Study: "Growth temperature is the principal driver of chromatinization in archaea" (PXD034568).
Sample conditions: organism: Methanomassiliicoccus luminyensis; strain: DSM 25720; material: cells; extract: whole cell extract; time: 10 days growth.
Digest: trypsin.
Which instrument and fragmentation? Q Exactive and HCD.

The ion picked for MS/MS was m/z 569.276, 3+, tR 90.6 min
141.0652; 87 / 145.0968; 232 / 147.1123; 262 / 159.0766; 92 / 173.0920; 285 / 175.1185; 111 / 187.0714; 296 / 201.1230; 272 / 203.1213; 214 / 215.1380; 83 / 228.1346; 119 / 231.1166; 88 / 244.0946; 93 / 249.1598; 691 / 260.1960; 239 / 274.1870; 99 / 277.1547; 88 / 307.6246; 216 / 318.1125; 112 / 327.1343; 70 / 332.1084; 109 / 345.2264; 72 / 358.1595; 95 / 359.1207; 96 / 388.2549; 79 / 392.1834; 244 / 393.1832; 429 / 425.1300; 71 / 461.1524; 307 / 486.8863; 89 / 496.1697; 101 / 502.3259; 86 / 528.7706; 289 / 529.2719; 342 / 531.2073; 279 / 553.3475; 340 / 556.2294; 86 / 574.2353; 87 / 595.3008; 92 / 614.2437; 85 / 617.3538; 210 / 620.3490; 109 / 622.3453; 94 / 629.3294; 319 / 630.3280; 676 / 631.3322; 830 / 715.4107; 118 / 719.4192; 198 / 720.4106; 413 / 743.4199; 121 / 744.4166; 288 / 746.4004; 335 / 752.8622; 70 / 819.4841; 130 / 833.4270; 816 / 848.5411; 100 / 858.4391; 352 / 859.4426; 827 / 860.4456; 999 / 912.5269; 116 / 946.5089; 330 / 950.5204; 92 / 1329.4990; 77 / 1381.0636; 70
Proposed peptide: TADNETQLSEDEILK, 99%
Mods: none; Calculated mass: 1704.8054 Da; Share of listed intensity explained: 28%; Cleavages seen: 9 of 14; Source protein: Methyl-viologen-reducing hydrogenase subunit G (MMINT_04830, R9T554); Order taken from the database: T1-A2, D3-E5, T6-Q7, E12-I13
Labelled peaks: {"833.4270": "y_7", "529.2719": "y_9-NH3++", "746.4004": "y_6", "946.5089": "y_8", "461.1524": "int(SEDE)", "173.0920": "b_2", "531.2073": "b_5", "147.1123": "y_1", "260.1960": "y_2", "145.0968": "a_2", "617.3538": "y_5", "332.1084": "int(SED)", "359.1207": "int(DNE)", "358.1595": "int(DEI)", "502.3259": "y_4", "614.2437": "b_6-H2O"}